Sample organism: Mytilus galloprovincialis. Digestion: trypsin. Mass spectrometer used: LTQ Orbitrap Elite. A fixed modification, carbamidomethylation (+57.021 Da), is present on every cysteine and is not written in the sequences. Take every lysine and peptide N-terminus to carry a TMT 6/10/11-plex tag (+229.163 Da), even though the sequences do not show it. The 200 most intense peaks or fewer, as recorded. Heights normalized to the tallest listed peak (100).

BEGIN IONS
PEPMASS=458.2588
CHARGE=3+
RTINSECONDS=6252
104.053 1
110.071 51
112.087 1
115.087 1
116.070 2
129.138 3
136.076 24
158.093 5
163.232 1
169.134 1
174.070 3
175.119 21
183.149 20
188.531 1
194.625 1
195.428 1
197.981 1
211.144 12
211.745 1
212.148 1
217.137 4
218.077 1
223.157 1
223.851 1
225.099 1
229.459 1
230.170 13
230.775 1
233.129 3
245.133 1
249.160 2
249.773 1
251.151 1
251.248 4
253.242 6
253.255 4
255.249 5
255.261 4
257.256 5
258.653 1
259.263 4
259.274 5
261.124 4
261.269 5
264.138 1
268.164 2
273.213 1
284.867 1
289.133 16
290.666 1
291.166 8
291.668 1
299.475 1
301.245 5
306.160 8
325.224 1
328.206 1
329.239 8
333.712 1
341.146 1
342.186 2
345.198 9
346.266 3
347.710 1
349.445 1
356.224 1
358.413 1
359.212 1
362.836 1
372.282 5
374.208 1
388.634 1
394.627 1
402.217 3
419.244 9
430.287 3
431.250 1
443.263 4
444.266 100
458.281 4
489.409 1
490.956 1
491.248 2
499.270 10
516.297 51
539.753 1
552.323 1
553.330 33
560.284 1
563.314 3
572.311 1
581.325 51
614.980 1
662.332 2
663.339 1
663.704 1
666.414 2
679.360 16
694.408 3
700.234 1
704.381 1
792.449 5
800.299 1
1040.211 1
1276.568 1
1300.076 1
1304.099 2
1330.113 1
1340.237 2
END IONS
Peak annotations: 175.119 y1 +R, 306.160 y2 +M, 419.244 y3 +I, 516.297 y4 +P, 258.653 y4(2+), 679.360 y5 +Y, 792.449 y6 +L, 329.239 b1 +V, 444.266 b2 +D, 581.325 b3 +H, 291.166 b3(2+), 694.408 b4 +L, 347.710 b4(2+), 158.093 y1-NH3, 289.133 y2-NH3, 402.217 y3-NH3, 499.270 y4-NH3, 662.332 y5-NH3, 563.314 b3-H2O, 301.245 a1, 553.330 a3, 666.414 a4, 183.149 int. PI-CO, 211.144 int. PI, 217.137 int. IM-CO, 223.157 int. HL-CO, 233.129 int. YP-CO, 245.133 int. IM, 251.151 int. HL, 261.124 int. YP, 342.186 int. PIM, 374.208 int. LYP, 104.053 imm. M, 110.071 imm. H, 112.087 imm. R-NH3, 136.076 imm. Y, 230.170 cleaved tag, 129.138 reporter, 212.148 int. PI M+1, 291.668 b3(2+) M+1, 663.339 y5-NH3 M+1
Putative peptide: VDHLYPIMR (confidence 99%)
Modified residues: only the fixed ones
Elemental formula: C60[13C]4H102N15[15N]O15S
Monoisotopic mass: 1371.7536 Da
Mass error: +0.7 ppm
Share of listed intensity explained: 80%
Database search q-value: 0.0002
Precursor neutral mass: 1371.755 Da
Residues whose order the peaks leave open: none